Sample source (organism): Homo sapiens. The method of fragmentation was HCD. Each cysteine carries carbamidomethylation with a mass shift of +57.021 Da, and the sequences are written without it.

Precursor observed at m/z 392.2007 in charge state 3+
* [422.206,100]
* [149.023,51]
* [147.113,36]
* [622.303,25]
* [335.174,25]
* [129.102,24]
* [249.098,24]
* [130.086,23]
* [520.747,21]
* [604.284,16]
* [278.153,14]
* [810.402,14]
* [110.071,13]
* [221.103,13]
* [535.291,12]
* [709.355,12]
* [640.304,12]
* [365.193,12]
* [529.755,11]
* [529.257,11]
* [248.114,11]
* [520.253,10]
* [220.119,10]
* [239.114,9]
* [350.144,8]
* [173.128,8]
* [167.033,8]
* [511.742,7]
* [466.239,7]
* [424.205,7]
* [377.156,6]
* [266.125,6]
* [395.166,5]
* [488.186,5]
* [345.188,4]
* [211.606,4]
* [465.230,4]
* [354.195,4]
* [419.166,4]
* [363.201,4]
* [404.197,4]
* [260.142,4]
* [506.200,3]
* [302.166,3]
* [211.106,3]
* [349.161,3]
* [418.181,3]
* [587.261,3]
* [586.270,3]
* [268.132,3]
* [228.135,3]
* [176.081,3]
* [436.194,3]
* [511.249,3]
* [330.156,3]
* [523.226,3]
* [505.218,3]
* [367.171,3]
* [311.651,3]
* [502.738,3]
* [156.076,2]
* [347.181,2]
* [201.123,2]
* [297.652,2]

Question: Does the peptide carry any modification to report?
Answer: No, none to report.

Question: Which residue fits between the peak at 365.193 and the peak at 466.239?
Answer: The gap amounts to 101.046; the matching residue is threonine (T) at residue mass 101.048.

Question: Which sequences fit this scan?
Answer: VQHTSSISGMK - almost certain, 99%

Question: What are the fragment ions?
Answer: {"147.113": "y(1)", "278.153": "y(2)", "335.174": "y(3)", "422.206": "y(4)", "211.606": "y(4)(2+)", "535.291": "y(5)", "709.355": "y(7)", "810.402": "y(8)", "228.135": "b(2)", "365.193": "b(3)", "466.239": "b(4)", "640.304": "b(6)", "129.102": "y(1)-18", "130.086": "y(1)-17", "260.142": "y(2)-18", "404.197": "y(4)-18", "465.230": "y(9)-18(2+)", "529.257": "y(10)-18(2+)", "529.755": "y(10)-17(2+)", "211.106": "b(2)-17", "347.181": "b(3)-18", "268.132": "b(5)-18(2+)", "311.651": "b(6)-18(2+)", "173.128": "int(SI-28)", "201.123": "int(SI)", "221.103": "int(HT-18)", "239.114": "int(HT)", "266.125": "int(QH)", "349.161": "int(QHT-18)", "367.171": "int(QHT)", "110.071": "immonium H"}

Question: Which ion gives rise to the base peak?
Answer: The peak at m/z 422.206 is assigned to y(4), which represents the last 4 residues (SGMK), charge 1+.

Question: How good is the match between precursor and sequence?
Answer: The deviation from the calculated m/z of 392.2010 is -0.8 ppm.

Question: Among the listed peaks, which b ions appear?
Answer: b2, b3, b4 and b6.